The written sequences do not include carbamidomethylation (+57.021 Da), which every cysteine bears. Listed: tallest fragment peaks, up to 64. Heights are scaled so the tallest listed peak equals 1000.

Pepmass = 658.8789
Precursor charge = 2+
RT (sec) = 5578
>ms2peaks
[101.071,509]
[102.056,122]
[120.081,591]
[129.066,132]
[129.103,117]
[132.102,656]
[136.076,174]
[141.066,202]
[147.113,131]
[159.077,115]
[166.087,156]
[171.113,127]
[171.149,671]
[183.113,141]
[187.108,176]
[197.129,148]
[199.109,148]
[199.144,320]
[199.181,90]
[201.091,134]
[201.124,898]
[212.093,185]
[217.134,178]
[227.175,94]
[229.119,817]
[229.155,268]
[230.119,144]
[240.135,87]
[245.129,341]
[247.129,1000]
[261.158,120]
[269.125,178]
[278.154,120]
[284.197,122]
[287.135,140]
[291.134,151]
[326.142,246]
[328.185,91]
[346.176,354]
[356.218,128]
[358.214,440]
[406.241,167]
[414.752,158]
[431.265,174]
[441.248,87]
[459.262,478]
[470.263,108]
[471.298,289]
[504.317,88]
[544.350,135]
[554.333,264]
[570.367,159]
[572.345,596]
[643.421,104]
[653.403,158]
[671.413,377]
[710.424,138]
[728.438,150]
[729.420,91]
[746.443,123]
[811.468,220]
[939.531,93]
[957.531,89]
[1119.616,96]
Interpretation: TPFLLVGTQIDL (confidence 0.99)
Calculated mass: 1315.7388 Da
Precursor mass error: +3.4 ppm
Bonds covered: 9 of 11
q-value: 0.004
Observed mass: 1315.743 Da
Peak labels: 247.129 = y2; 229.119 = y2-H2O; 132.102 = y1; 572.345 = b5; 120.081 = imm. F; 101.071 = imm. Q; 459.262 = b4; 358.214 = int PFL; 671.413 = b6; 346.176 = b3; 245.129 = int PF; 471.298 = int PFLL; 554.333 = b5-H2O; 811.468 = b8-H2O; 141.066 = int GT-H2O; 217.134 = int PF-CO; 269.125 = int GTQ-H2O; 431.265 = a4; 570.367 = int PFLLV; 653.403 = b6-H2O; 728.438 = b7; 199.109 = b2; 287.135 = int GTQ; 710.424 = b7-H2O; 544.350 = a5; 171.113 = a2; 261.158 = int FL; 159.077 = int GT; 470.263 = y4-H2O; 643.421 = a6; 227.175 = int LL; 939.531 = b9-H2O; 199.181 = int LL-CO; 957.531 = b9; 441.248 = b4-H2O

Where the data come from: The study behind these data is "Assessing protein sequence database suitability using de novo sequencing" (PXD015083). For digestion, trypsin was used. Fragment ions were generated by HCD.